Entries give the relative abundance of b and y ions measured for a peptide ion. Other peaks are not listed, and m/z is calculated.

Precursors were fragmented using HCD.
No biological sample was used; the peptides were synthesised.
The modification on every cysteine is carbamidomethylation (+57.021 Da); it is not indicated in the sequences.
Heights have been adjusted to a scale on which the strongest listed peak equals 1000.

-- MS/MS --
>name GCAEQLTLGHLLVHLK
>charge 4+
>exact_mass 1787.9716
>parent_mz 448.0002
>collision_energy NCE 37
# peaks
pic 916.573 / 423 (y8)
pic 859.551 / 233 (y7)
pic 722.492 / 661 (y6)
pic 609.408 / 579 (y5)
pic 565.856 / 127 (y10^2)
pic 546.198 / 206 (b5)
pic 515.332 / 380 (y9^2)
pic 496.324 / 385 (y4)
pic 458.790 / 547 (y8^2)
pic 430.279 / 445 (y7^2)
pic 418.139 / 389 (b4)
pic 397.256 / 903 (y3)
pic 289.096 / 464 (b3)
pic 260.197 / 627 (y2)
pic 218.059 / 1000 (b2)
pic 147.113 / 709 (y1)

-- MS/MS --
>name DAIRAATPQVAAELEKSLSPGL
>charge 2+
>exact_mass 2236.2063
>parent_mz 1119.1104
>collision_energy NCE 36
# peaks
pic 1536.802 / 177 (b15)
pic 1407.759 / 152 (b14)
pic 1294.675 / 614 (b13)
pic 1165.632 / 375 (b12)
pic 1094.595 / 528 (b11)
pic 1061.597 / 124 (y21^2)
pic 1053.563 / 133 (b21^2)
pic 1023.558 / 504 (b10)
pic 976.526 / 200 (b19^2)
pic 933.010 / 94 (b18^2)
pic 924.490 / 614 (b9)
pic 876.468 / 622 (b17^2)
pic 820.449 / 76 (y16^2)
pic 701.419 / 242 (y7)
pic 699.378 / 987 (b7)
pic 647.841 / 209 (b13^2)
pic 598.331 / 261 (b6)
pic 583.320 / 301 (b12^2)
pic 547.801 / 673 (b11^2)
pic 527.294 / 169 (b5)
pic 456.257 / 169 (b4)
pic 373.208 / 351 (y4)
pic 286.176 / 1000 (y3)
pic 189.123 / 83 (y2)
pic 132.102 / 51 (y1)

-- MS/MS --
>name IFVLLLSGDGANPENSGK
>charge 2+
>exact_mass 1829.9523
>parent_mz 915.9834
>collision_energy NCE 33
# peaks
pic 1358.655 / 227 (y14)
pic 1245.571 / 272 (y13)
pic 1132.487 / 600 (y12)
pic 1045.454 / 272 (y11)
pic 873.406 / 294 (y9)
pic 745.348 / 178 (y7)
pic 631.305 / 1000 (y6)
pic 586.396 / 271 (b5)
pic 473.312 / 546 (b4)
pic 405.209 / 265 (y4)
pic 360.228 / 937 (b3)
pic 291.166 / 153 (y3)
pic 261.160 / 912 (b2)
pic 204.134 / 126 (y2)
pic 147.113 / 235 (y1)

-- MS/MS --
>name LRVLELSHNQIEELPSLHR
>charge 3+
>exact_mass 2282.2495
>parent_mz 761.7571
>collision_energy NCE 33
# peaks
pic 1335.702 / 138 (y11)
pic 1221.659 / 137 (y10)
pic 1093.600 / 458 (y9)
pic 980.516 / 799 (y8)
pic 948.562 / 187 (b8)
pic 851.473 / 372 (y7)
pic 837.962 / 108 (b14^2)
pic 811.504 / 606 (b7)
pic 781.420 / 285 (b13^2)
pic 724.472 / 192 (b6)
pic 722.431 / 226 (y6)
pic 716.899 / 118 (b12^2)
pic 652.378 / 203 (b11^2)
pic 611.388 / 218 (b5)
pic 609.347 / 952 (y5)
pic 595.836 / 1000 (b10^2)
pic 531.806 / 678 (b9^2)
pic 474.785 / 168 (b8^2)
pic 175.119 / 525 (y1)

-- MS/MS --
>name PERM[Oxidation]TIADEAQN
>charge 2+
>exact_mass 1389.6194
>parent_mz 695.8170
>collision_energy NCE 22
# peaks
pic 1258.573 / 13 (b11)
pic 1164.531 / 11 (y10)
pic 1130.515 / 216 (b10)
pic 1059.478 / 132 (b9)
pic 930.435 / 148 (b8)
pic 861.395 / 5 (y8)
pic 815.408 / 129 (b7)
pic 760.347 / 13 (y7)
pic 744.371 / 187 (b6)
pic 647.263 / 90 (y6)
pic 631.287 / 38 (b5)
pic 629.790 / 1000 (b11^2)
pic 576.226 / 41 (y5)
pic 565.761 / 278 (b10^2)
pic 530.242 / 182 (b9^2)
pic 530.239 / 182 (b4)
pic 465.721 / 64 (b8^2)
pic 461.199 / 68 (y4)
pic 408.208 / 6 (b7^2)
pic 383.204 / 15 (b3)
pic 332.156 / 93 (y3)
pic 261.119 / 216 (y2)
pic 227.103 / 25 (b2)
pic 133.061 / 15 (y1)

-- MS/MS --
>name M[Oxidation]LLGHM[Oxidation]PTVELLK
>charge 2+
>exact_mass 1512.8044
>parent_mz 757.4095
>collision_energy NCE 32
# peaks
pic 1367.706 / 48 (b12)
pic 1254.622 / 192 (b11)
pic 1253.692 / 114 (y11)
pic 1141.538 / 381 (b10)
pic 1140.608 / 251 (y10)
pic 1083.587 / 104 (y9)
pic 1012.495 / 89 (b9)
pic 946.528 / 255 (y8)
pic 913.427 / 66 (b8)
pic 799.492 / 1000 (y7)
pic 715.327 / 310 (b6)
pic 702.440 / 38 (y6)
pic 683.892 / 81 (y12^2)
pic 627.350 / 325 (y11^2)
pic 601.392 / 97 (y5)
pic 571.273 / 351 (b10^2)
pic 570.808 / 212 (y10^2)
pic 568.291 / 331 (b5)
pic 542.297 / 218 (y9^2)
pic 506.751 / 88 (b9^2)
pic 502.324 / 260 (y4)
pic 473.768 / 12 (y8^2)
pic 457.217 / 161 (b8^2)
pic 431.232 / 49 (b4)
pic 374.211 / 524 (b3)
pic 373.281 / 340 (y3)
pic 358.167 / 14 (b6^2)
pic 261.127 / 706 (b2)
pic 260.197 / 678 (y2)
pic 147.113 / 778 (y1)

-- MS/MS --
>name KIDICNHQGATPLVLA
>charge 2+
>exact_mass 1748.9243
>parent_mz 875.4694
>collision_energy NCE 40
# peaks
pic 1238.595 / 210 (b11)
pic 1137.547 / 289 (b10)
pic 1066.510 / 269 (b9)
pic 1009.488 / 358 (b8)
pic 881.430 / 811 (b7)
pic 744.371 / 217 (b6)
pic 668.327 / 196 (b12^2)
pic 630.328 / 137 (b5)
pic 619.801 / 311 (b11^2)
pic 569.277 / 764 (b10^2)
pic 533.759 / 1000 (b9^2)
pic 512.344 / 78 (y5)
pic 505.248 / 599 (b8^2)
pic 470.297 / 235 (b4)
pic 357.213 / 579 (b3)
pic 242.186 / 284 (b2)
pic 203.139 / 608 (y2)

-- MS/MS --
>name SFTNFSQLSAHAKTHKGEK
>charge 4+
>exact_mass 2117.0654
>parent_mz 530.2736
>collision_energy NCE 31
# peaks
pic 898.510 / 157 (y8)
pic 891.966 / 62 (y16^2)
pic 834.944 / 707 (y15^2)
pic 761.410 / 1000 (y14^2)
pic 717.894 / 212 (y13^2)
pic 699.378 / 75 (y6)
pic 653.865 / 577 (y12^2)
pic 628.662 / 46 (y17^3)
pic 598.331 / 185 (y5)
pic 597.323 / 639 (y11^2)
pic 556.965 / 59 (y15^3)
pic 518.288 / 52 (y9^2)
pic 461.272 / 61 (y4)
pic 450.198 / 53 (b4)
pic 398.551 / 52 (y11^3)
pic 333.177 / 140 (y3)
pic 235.108 / 398 (b2)
pic 147.113 / 277 (y1)

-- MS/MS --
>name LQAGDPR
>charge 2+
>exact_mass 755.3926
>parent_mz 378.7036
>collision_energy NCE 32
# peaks
pic 643.316 / 27 (y6)
pic 515.257 / 67 (y5)
pic 272.172 / 1000 (y2)
pic 242.150 / 121 (b2)
pic 175.119 / 218 (y1)

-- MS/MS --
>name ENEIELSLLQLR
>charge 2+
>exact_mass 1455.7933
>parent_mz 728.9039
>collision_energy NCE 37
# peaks
pic 1213.715 / 128 (y10)
pic 1084.672 / 342 (y9)
pic 971.588 / 1000 (y8)
pic 842.546 / 645 (y7)
pic 729.462 / 744 (y6)
pic 642.430 / 219 (y5)
pic 615.262 / 23 (b5)
pic 529.346 / 242 (y4)
pic 486.219 / 39 (b4)
pic 416.262 / 159 (y3)
pic 373.135 / 336 (b3)
pic 288.203 / 115 (y2)
pic 244.093 / 392 (b2)
pic 175.119 / 268 (y1)

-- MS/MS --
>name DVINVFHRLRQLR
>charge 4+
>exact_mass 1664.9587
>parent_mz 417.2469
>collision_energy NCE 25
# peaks
pic 669.897 / 5 (y10^2)
pic 612.875 / 4 (y9^2)
pic 563.341 / 4 (y8^2)
pic 517.651 / 18 (y12^3)
pic 489.807 / 2 (y7^2)
pic 484.628 / 1000 (y11^3)
pic 446.934 / 209 (y10^3)
pic 417.575 / 5 (b10^3)
pic 408.919 / 13 (y9^3)
pic 375.897 / 8 (y8^3)
pic 328.187 / 3 (b3)
pic 326.874 / 2 (y7^3)
pic 288.203 / 5 (y2)
pic 215.103 / 43 (b2)
pic 175.119 / 6 (y1)

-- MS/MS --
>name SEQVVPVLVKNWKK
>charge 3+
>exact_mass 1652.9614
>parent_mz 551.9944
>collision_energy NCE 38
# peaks
pic 1210.767 / 61 (y10)
pic 1111.699 / 535 (y9)
pic 1014.646 / 121 (y8)
pic 915.577 / 411 (y7)
pic 802.493 / 264 (y6)
pic 703.425 / 315 (y5)
pic 605.887 / 143 (y10^2)
pic 575.330 / 235 (y4)
pic 556.353 / 1000 (y9^2)
pic 543.277 / 15 (b5)
pic 507.827 / 107 (y8^2)
pic 461.287 / 78 (y3)
pic 458.292 / 143 (y7^2)
pic 444.209 / 70 (b4)
pic 401.750 / 26 (y6^2)
pic 352.216 / 21 (y5^2)
pic 345.140 / 231 (b3)
pic 275.208 / 115 (y2)
pic 231.147 / 7 (y3^2)
pic 217.082 / 514 (b2)
pic 147.113 / 329 (y1)

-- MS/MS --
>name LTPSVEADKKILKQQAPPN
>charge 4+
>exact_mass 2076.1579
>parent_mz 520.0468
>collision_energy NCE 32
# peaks
pic 1008.584 / 13 (y9)
pic 895.500 / 29 (y8)
pic 883.494 / 73 (y16^2)
pic 876.007 / 17 (b16^2)
pic 840.488 / 36 (b15^2)
pic 839.978 / 40 (y15^2)
pic 790.444 / 80 (y14^2)
pic 782.416 / 55 (y7)
pic 725.922 / 54 (y13^2)
pic 698.372 / 21 (b7)
pic 655.365 / 25 (y18^3)
pic 648.382 / 57 (b12^2)
pic 632.890 / 55 (y11^2)
pic 621.683 / 191 (y17^3)
pic 589.332 / 20 (y16^3)
pic 568.843 / 15 (y10^2)
pic 560.321 / 34 (y15^3)
pic 535.298 / 11 (b10^2)
pic 526.262 / 18 (y5)
pic 498.292 / 27 (b5)
pic 398.203 / 20 (y4)
pic 327.166 / 1000 (y3)
pic 230.114 / 495 (y2)
pic 215.139 / 500 (b2)
pic 133.061 / 147 (y1)